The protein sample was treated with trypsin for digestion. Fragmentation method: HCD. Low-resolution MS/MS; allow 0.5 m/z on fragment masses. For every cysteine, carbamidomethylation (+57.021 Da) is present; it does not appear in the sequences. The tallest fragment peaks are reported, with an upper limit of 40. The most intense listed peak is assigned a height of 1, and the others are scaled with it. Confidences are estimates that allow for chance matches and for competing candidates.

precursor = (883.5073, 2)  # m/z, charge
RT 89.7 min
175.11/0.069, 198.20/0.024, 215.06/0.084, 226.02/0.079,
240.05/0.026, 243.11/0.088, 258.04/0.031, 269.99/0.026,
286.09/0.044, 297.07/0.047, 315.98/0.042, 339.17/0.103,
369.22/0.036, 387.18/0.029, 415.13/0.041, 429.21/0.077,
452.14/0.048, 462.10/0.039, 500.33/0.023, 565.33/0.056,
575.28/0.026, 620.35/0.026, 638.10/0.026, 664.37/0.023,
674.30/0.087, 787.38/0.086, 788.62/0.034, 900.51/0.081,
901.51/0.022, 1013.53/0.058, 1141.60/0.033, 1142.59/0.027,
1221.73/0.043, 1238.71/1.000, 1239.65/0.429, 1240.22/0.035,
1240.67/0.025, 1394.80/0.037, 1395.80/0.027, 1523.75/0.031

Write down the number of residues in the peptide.
16 residues.

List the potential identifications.
IEEGVPQLLIVLTADR [0.99]

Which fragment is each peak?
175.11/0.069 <y1>, 198.20/0.024 <unassigned>, 215.06/0.084 <a2>, 226.02/0.079 <b2-NH3>,
240.05/0.026 <unassigned>, 243.11/0.088 <b2>, 258.04/0.031 <unassigned>, 269.99/0.026 <unassigned>,
286.09/0.044 <unassigned>, 297.07/0.047 <unassigned>, 315.98/0.042 <unassigned>, 339.17/0.103 <unassigned>,
369.22/0.036 <unassigned>, 387.18/0.029 <unassigned>, 415.13/0.041 <unassigned>, 429.21/0.077 <b4>,
452.14/0.048 <unassigned>, 462.10/0.039 <y4>, 500.33/0.023 <a5>, 565.33/0.056 <unassigned>,
575.28/0.026 <y5>, 620.35/0.026 <unassigned>, 638.10/0.026 <unassigned>, 664.37/0.023 <unassigned>,
674.30/0.087 <y6>, 787.38/0.086 <y7>, 788.62/0.034 <unassigned>, 900.51/0.081 <y8>,
901.51/0.022 <y8 13C>, 1013.53/0.058 <y9>, 1141.60/0.033 <y10>, 1142.59/0.027 <y10 13C>,
1221.73/0.043 <y11-NH3>, 1238.71/1.000 <y11>, 1239.65/0.429 <y11 13C>, 1240.22/0.035 <unassigned>,
1240.67/0.025 <unassigned>, 1394.80/0.037 <y13>, 1395.80/0.027 <y13 13C>, 1523.75/0.031 <y14>

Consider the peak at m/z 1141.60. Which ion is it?
m/z 1141.60 is labelled y10, which refers to the last 10 residues (QLLIVLTADR), charge 1+.

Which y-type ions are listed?
y1, y4, y5, y6, y7, y8, y9, y10, y11, y13 and y14.

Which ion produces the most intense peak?
m/z 1238.71 is identified as y11, representing the last 11 residues (PQLLIVLTADR), charge 1+.